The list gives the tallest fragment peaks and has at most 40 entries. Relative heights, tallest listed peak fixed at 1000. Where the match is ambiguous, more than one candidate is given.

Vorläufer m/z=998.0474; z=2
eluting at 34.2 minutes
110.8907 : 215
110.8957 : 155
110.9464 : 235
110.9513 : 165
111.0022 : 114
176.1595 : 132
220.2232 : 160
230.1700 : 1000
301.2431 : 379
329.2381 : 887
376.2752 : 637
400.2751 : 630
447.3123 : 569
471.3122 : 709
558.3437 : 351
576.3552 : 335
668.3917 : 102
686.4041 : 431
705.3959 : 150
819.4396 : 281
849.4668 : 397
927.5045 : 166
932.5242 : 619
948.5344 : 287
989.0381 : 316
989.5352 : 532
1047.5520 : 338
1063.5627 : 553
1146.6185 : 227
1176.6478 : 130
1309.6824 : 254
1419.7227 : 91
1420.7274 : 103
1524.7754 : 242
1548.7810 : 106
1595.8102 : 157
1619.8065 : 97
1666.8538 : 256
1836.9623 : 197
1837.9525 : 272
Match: (+229.16)-VAASQYVDLNEEAK(+229.16)
Match confidence: 0.99
Mods: a TMT 6/10/11-plex tag on the N-terminus and a TMT 6/10/11-plex tag on K14
Theoretical neutral mass: 1994.0726 Da
Precursor error: +3.8 ppm
Intensity explained: 86%
From protein: CoB--CoM heterodisulfide reductase iron-sulfur subunit A family protein (DQK91_00235, A0A6P1ZKR0)
Residues: 159-172
Peak assignments: 230.1700 is intact tag, 301.2431 is a1, 329.2381 is b1, 376.2752 is y1, 400.2751 is b2, 447.3123 is y2, 471.3122 is b3, 558.3437 is b4, 576.3552 is y3, 668.3917 is b5-H2O, 686.4041 is b5, 705.3959 is y4, 819.4396 is y5, 849.4668 is b6, 932.5242 is y6, 948.5344 is b7, 989.0381 is precursor-H2O 2+, 989.5352 is precursor-NH3 2+, 1047.5520 is y7, 1063.5627 is b8, 1146.6185 is y8, 1176.6478 is b9, 1309.6824 is y9, 1419.7227 is b11, 1420.7274 is b11 isotope, 1524.7754 is y11, 1548.7810 is b12, 1595.8102 is y12, 1619.8065 is b13, 1666.8538 is y13

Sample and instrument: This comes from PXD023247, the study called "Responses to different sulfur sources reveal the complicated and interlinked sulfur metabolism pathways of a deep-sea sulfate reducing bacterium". Sampled organism(s): Oceanidesulfovibrio marinus. Experimental condition: run type: fraction series; strain: CS1; material: cells. Protein cleavage by trypsin. Precursors were fragmented using HCD; instrument: Q Exactive Plus.